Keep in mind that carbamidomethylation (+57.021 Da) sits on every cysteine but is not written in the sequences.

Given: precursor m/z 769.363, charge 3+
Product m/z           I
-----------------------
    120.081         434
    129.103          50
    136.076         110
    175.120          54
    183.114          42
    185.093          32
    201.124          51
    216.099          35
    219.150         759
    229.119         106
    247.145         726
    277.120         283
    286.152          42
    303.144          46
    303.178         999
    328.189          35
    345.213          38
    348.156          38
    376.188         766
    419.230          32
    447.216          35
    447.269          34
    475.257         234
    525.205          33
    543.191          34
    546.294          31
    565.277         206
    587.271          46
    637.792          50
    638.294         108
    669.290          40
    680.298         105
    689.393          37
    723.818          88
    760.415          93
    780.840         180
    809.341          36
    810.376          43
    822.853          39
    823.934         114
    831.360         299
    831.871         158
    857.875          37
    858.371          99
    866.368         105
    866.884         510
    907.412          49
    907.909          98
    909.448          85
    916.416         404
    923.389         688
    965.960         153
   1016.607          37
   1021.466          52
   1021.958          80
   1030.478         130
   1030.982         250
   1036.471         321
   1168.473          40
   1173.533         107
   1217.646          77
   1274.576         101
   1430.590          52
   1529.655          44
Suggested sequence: VFEVVATNGDTHLGGEDFDQR
Conf.: 0.99
Theoretical neutral mass: 2305.0611 Da | Backbone bonds with an ion: 17 of 20
Identified fragments: {"y2": 303.178, "b3": 376.188, "a2": 219.150, "b2": 247.145, "y8": 923.389, "y16^2": 866.884, "imm. F": 120.081, "y17^2": 916.416, "y9": 1036.471, "y15^2": 831.360, "internal FE": 277.120, "y19^2+i": 1030.982, "b4": 475.257, "y4": 565.277, "y14^2": 780.840, "y18^2": 965.960, "y19^2": 1030.478, "y10": 1173.533, "internal EV": 229.119, "y7": 866.368, "y5": 680.298, "y11": 1274.576, "y16-NH3^2": 858.371, "y17-NH3^2": 907.909, "y13^2": 723.818, "y19-NH3^2": 1021.958, "y1": 175.120, "y19-H2O^2": 1021.466, "internal EV-CO": 201.124, "y11^2": 637.792, "y17-H2O^2": 907.412, "y10^2": 587.271, "y2-NH3": 286.152, "y15-NH3^2": 822.853, "y16-H2O^2": 857.875, "y6": 809.341, "internal TN": 216.099, "internal EVV": 328.189}

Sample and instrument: The biological source of the sample is Homo sapiens. Fragment ions were generated by HCD.